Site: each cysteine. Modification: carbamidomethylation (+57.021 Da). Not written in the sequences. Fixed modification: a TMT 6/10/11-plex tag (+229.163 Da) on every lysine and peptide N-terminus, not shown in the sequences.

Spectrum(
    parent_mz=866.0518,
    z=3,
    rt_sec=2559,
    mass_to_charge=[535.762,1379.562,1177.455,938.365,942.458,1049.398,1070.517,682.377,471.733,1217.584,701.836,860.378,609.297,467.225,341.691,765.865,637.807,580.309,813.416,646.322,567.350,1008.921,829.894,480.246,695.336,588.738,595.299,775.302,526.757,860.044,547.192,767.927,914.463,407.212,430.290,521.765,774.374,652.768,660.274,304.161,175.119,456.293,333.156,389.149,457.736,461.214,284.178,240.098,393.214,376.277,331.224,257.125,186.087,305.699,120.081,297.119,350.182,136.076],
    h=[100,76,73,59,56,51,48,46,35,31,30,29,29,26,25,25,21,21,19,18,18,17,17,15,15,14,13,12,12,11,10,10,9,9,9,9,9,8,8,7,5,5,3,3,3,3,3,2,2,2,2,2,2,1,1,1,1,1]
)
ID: TVHDMEQFGQQQY(+79.97)DIYER - tentative or TVHDMEQFGQQQYDIY(+79.97)ER - tentative
Positional isomers that this scan does not fully resolve.
Protein: Plakophilin-4 (PKP4, Q99569)
Species: Homo sapiens
Identified fragments for the leading candidate: 120.08 is imm. F, 136.08 is imm. Y, 175.12 is y1, 186.09 is internal-GQ, 257.13 is internal-QQ, 284.18 is b3^2, 304.16 is y2, 331.22 is b1, 333.16 is internal-QFG, 341.69 is b4^2, 389.15 is internal-MEQ, 407.21 is b5^2, 430.29 is b2, 461.21 is internal-QFGQ, 467.23 is y3, 471.73 is b6^2, 526.76 is b7-H2O^2, 535.76 is b7^2, 567.35 is b3, 580.31 is y4, 588.74 is y8-H2O^2, 609.30 is b8^2, 637.81 is b9^2, 652.77 is y9-H2O^2, 682.38 is b4, 695.34 is y5, 701.84 is b10^2, 765.87 is b11^2, 813.42 is b5, 829.89 is b12^2, 860.04 is prec-H2O^3, 860.38 is prec-NH3^3, 914.46 is a6, 938.37 is y6, 942.46 is b6, 1008.92 is b14^2, 1049.40 is y7-NH3, 1070.52 is b7, 1177.46 is y8-NH3, 1217.58 is b8, 1379.56 is y10

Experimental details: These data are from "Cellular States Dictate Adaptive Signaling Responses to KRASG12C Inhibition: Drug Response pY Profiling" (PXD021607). Sample from Homo sapiens. The sample: material: KRAS G12C lung cancer cell lines; genotype: KRAS G12C; extract: phosphotyrosine peptide enrichment (anti-pY-1000 and IMAC). Proteins were cut into peptides with trypsin. Spectra from Q Exactive.